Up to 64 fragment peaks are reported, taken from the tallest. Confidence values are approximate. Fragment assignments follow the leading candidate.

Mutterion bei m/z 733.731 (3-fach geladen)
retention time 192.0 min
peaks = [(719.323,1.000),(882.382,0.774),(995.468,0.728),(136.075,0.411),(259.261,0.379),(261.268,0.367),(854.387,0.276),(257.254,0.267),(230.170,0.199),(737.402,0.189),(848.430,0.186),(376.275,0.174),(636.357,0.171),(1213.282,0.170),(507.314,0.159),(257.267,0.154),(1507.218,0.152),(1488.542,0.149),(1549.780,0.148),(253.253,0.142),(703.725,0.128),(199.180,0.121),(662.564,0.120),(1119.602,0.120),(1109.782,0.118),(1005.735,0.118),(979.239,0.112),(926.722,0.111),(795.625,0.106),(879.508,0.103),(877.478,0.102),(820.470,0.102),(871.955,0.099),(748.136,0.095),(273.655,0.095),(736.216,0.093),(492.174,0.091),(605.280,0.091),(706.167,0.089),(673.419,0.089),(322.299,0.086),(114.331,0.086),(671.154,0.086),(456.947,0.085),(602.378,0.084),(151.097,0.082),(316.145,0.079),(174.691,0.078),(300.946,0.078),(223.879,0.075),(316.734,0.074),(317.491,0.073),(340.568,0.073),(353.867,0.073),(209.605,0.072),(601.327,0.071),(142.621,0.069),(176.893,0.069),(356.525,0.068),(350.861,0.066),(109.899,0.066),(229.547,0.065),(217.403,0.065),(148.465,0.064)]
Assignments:
y1+ +K[+229.1629]	376.275
y2+ +M	507.314
y3+ +E	636.357
y4+ +T	737.402
b3+ +[+229.1629]-DME	605.280
b4+ +N	719.323
b5+ +Y	882.382
b6+ +L	995.468
y5-NH3+	848.430
a5+	854.387
Y immonium	136.075
intact tag	230.170
Possible peptides: {"[+229.1629]-DMENYLLLLQTEMK[+229.1629]": "99%"}
Modifications: a TMT 6/10/11-plex tag on the N-terminus and a TMT 6/10/11-plex tag on K14; Molecular formula: C92[13C]8H165N19[15N]2O29S2; Theoretical neutral mass: 2198.1733 Da; Matched intensity: 43%; Backbone bonds with an ion: 8 of 13; Taxon: Mytilus galloprovincialis; Measured neutral mass: 2198.171 Da; Order taken from the database: D1-E3, L7-Q10

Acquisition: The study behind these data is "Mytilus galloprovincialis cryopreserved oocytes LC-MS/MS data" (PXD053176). Organism: Mytilus galloprovincialis. The sample: material: oocytes; multiplexed conditions: seawater control, DMSO 1.5 M, ethylene glycol 1.5 M, each cryoprotectant with flash freezing or monitored slow freezing; fraction: 5. Digestion: trypsin. Measured on LTQ Orbitrap Elite.